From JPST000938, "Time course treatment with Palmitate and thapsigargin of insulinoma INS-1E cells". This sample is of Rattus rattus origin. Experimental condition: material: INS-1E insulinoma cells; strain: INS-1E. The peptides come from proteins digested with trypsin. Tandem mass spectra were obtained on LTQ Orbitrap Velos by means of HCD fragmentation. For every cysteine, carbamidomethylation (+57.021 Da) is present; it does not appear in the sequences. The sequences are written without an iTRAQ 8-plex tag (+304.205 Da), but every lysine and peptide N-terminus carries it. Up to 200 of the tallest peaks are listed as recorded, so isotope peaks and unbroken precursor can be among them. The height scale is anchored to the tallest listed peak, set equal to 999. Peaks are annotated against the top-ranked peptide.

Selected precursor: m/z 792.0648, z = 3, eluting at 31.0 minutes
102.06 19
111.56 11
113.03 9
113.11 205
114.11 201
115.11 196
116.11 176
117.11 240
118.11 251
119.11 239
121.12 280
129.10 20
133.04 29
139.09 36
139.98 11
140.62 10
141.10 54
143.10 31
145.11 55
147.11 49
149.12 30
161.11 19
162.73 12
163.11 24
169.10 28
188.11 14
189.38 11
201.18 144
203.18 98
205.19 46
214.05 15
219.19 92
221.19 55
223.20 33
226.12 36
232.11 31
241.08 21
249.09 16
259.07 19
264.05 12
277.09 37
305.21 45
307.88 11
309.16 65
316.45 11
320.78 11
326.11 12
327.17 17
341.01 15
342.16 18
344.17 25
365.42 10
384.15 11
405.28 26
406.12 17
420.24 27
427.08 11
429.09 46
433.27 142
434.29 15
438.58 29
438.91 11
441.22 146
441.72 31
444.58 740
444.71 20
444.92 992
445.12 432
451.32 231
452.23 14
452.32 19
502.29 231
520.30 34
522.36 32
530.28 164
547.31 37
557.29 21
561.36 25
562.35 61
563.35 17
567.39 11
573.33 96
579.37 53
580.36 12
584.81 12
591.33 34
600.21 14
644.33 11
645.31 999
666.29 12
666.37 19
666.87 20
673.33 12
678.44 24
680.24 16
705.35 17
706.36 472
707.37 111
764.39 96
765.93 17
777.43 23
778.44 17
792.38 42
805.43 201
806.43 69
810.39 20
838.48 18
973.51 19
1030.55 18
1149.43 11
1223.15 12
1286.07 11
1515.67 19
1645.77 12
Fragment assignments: [(451.32, "y1"), (579.37, "y2"), (678.44, "y3"), (838.48, "y4"), (433.27, "b1"), (520.30, "b2"), (591.33, "b3"), (706.36, "b4"), (805.43, "b5"), (973.51, "b7"), (1030.55, "b8"), (434.29, "y1-NH3"), (561.36, "y2-H2O"), (562.35, "y2-NH3"), (502.29, "b2-H2O"), (573.33, "b3-H2O"), (405.28, "a1"), (777.43, "a5"), (226.12, "internal PAG"), (327.17, "internal PAGT"), (406.12, "internal M(ox)EE"), (102.06, "imm E"), (133.04, "imm C(cam)"), (305.21, "intact tag"), (113.11, "reporter"), (114.11, "reporter"), (115.11, "reporter"), (116.11, "reporter"), (117.11, "reporter"), (118.11, "reporter"), (119.11, "reporter"), (121.12, "reporter"), (452.32, "y1 isotope"), (563.35, "y2-NH3 isotope"), (707.37, "b4 isotope"), (778.44, "a5 isotope"), (806.43, "b5 isotope")]
First choice: QSADVPAGTM(ox)EECVQK, 0.99
Formula: C84[13C]14H164N26[15N]2O35S2 | Monoisotopic mass: 2373.1766 Da | Bond coverage: 11 of 15 | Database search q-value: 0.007 | Observed mass: 2373.173 Da | Stretches of unproven order: P6-A7, T9-E12